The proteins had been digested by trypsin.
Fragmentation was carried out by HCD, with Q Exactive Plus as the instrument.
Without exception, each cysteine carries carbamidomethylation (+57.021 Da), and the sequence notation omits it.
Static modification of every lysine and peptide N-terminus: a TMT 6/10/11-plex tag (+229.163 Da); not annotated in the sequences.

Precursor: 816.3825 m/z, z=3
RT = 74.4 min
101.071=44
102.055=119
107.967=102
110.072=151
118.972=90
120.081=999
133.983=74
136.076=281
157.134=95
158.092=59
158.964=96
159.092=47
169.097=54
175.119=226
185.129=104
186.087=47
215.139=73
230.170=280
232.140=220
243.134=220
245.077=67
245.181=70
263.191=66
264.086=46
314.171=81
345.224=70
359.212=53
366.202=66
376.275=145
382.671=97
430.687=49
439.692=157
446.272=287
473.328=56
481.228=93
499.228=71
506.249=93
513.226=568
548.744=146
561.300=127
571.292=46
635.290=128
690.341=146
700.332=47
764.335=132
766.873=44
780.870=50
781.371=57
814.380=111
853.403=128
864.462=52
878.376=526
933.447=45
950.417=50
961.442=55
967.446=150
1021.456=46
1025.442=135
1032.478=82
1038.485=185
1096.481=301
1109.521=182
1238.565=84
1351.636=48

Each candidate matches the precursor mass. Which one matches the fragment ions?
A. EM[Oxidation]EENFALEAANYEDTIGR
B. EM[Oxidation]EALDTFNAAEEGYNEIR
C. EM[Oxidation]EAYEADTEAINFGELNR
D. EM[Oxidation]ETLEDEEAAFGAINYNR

Answer: A
Counting the matched b and y ions gives 19 for A, 4 for B, 4 for C and 4 for D.

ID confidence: 0.90
Fragment matches:
175.119  y1
232.140  y2
345.224  y3
446.272  y4
561.300  y5
690.341  y6
853.403  y7
967.446  y8
1038.485  y9
1109.521  y10
1238.565  y11
1351.636  y12
359.212  b1
506.249  b2
635.290  b3
764.335  b4
878.376  b5
1025.442  b6
1096.481  b7
158.092  y1-NH3
950.417  y8-NH3
1021.456  y9-NH3
571.292  b3-CH4SO
700.332  b4-CH4SO
814.380  b5-CH4SO
961.442  b6-CH4SO
1032.478  b7-CH4SO
157.134  internal AL-CO
185.129  internal AL
186.087  internal AN
215.139  internal TI
243.134  internal LE
245.077  internal ED
314.171  internal ALE
102.055  E immonium
120.081  F immonium
136.076  Y immonium
230.170  tag ion